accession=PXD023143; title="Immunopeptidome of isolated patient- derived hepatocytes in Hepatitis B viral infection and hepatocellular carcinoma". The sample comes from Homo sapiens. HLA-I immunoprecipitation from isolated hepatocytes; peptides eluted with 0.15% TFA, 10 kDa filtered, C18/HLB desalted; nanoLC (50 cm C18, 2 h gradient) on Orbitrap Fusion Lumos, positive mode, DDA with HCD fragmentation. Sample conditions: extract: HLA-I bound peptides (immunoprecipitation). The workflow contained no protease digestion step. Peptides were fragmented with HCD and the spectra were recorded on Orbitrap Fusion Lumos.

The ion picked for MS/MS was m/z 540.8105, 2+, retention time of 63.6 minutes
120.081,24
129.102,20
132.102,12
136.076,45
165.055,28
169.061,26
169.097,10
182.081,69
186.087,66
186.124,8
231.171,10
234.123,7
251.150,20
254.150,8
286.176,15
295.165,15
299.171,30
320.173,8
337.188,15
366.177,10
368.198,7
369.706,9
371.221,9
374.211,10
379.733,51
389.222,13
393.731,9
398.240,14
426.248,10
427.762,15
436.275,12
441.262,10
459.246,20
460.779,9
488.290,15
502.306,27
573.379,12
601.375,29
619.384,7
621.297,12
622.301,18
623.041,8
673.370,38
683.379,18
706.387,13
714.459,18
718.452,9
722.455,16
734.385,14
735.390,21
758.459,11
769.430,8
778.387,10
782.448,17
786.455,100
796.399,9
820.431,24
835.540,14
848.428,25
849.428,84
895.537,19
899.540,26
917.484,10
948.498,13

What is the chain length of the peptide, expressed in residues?
The peptide is 9 residues long.

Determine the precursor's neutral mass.
The m/z less the proton mass (1.00728), all multiplied by 2, is 1079.606 Da.

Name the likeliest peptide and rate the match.
GQLVKM(+15.99)LLY (99%)

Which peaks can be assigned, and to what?
y1 +Y: 182.081
y2 +L: 295.165
y5 +KM(+15.99)L: 683.379
y6 +V: 782.448
y7 +L: 895.537
b2 +GQ: 186.087
b3 +L: 299.171
b4 +V: 398.240
b6 +KM(+15.99): 673.370
b6++: 337.188
b7 +L: 786.455
b7++: 393.731
b8 +L: 899.540
y5-CH4SO: 619.384
y6-CH4SO: 718.452
b2-NH3: 169.061
b7-CH4SO: 722.455
b7-NH3: 769.430
b8-CH4SO: 835.540
a7: 758.459
internal M(+15.99)LL: 374.211
internal KM(+15.99)L: 389.222
internal LVKM(+15.99): 488.290
internal KM(+15.99)LL: 502.306
immonium Y: 136.076

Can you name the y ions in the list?
y1, y2, y5, y6 and y7.

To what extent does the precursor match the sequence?
We calculate m/z 540.8097, so the error is +1.4 ppm.

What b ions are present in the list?
b2, b3, b4, b6, b7 and b8.

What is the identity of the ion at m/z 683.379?
The ion y5 gives the peak at m/z 683.379; it corresponds to the last 5 residues (KMLLY), charge 1+.